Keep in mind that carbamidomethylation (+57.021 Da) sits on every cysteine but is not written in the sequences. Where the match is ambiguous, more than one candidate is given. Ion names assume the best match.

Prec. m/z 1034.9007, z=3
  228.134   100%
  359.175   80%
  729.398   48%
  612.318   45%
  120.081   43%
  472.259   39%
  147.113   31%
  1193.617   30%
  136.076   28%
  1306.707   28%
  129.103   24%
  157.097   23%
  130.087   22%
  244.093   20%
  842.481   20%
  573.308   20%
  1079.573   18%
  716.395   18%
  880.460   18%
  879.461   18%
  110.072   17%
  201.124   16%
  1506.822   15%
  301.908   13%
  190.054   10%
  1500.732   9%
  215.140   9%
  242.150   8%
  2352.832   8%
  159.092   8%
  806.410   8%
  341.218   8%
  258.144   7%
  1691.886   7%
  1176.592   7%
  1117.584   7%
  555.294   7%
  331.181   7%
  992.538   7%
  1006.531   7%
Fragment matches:
  129.103 a1
  130.087 y1-NH3
  136.076 Y immonium
  147.113 y1
  157.097 b1
  201.124 int(SI)
  215.140 int(LT)
  228.134 b2
  244.093 int(NE)
  258.144 int(TGV)
  331.181 a3
  341.218 int(ILN)
  359.175 b3
  472.259 b4
  555.294 b5-H2O
  573.308 b5
  612.318 b6-H2O
  716.395 y6
  729.398 b7
  842.481 b8
  879.461 y7
  880.460 y7 13C
  992.538 y8
  1079.573 y9
  1176.592 y10-NH3
  1193.617 y10
  1306.707 y11
  1506.822 y13
  1691.886 y15
Assignment: [Carbamyl]-LAMLTGVLLANGTLNASILNSLYNENLVK, 99%
Molecular formula: C137H232N36O43S
Precursor mass error: +0.3 ppm
Share of listed intensity explained: 84%
Protein's organism: Homo sapiens
Order taken from the database: G6-V7, L9-L14, N15-A16, S17-I18, N24-V28

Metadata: Origin (species): Homo sapiens. Sample details: material: saliva; clinical group: healthy; fraction: 1. The protease used was trypsin. Ions fragmented via HCD.